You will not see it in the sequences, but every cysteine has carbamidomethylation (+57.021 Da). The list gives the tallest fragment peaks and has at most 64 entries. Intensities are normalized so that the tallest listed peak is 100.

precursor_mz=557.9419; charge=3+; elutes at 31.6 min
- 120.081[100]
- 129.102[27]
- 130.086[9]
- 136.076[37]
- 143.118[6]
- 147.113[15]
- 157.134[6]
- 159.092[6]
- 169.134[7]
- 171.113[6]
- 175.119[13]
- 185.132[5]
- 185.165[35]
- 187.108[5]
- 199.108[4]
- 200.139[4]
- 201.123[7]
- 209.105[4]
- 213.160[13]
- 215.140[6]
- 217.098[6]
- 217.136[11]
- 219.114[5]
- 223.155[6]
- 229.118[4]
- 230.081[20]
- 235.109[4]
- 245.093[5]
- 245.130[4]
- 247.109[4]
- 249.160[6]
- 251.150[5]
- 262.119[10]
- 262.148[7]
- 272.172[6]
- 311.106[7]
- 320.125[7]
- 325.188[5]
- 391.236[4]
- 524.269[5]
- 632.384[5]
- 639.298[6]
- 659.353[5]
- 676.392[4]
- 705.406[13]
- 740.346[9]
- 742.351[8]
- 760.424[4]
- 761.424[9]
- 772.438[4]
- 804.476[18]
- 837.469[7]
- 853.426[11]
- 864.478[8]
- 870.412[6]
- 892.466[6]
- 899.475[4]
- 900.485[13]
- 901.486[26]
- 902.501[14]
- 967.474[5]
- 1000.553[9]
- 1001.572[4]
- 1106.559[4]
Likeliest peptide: FGDFVDVSEGPHIPR
Chance of being right: 90%
Formula: C76H110N20O23
Precursor error: -0.8 ppm
Bond coverage: 6 of 14
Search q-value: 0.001
Protein: Large ribosomal subunit protein mL39 (MRPL39, A0A8V0Y7X0)
Organism: Gallus gallus
Measured neutral mass: 1670.804 Da
Order not fixed by the main ion series: F1-D3, F4-V5, D6-V7, S8-E9, G10-I13
Peak assignments:
- imm F, 120.081
- y1, 175.119
- b14-H2O²⁺, 740.346
- b3, 320.125
- y2, 272.172
- y8, 892.466
- y6, 676.392
- y10, 1106.559

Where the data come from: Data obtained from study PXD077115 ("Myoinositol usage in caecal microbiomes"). The sample originates from Gallus gallus. Conditions of this sample: material: enrichment culture cell pellet from caecal digesta; treatment: 13C-labelled myo-inositol, 1 mM; dose: 1 mM; time: 8 hour incubation; medium: anaerobic minimal medium, 39 °C. Proteins were digested with trypsin. These are HCD spectra acquired on Q Exactive HF.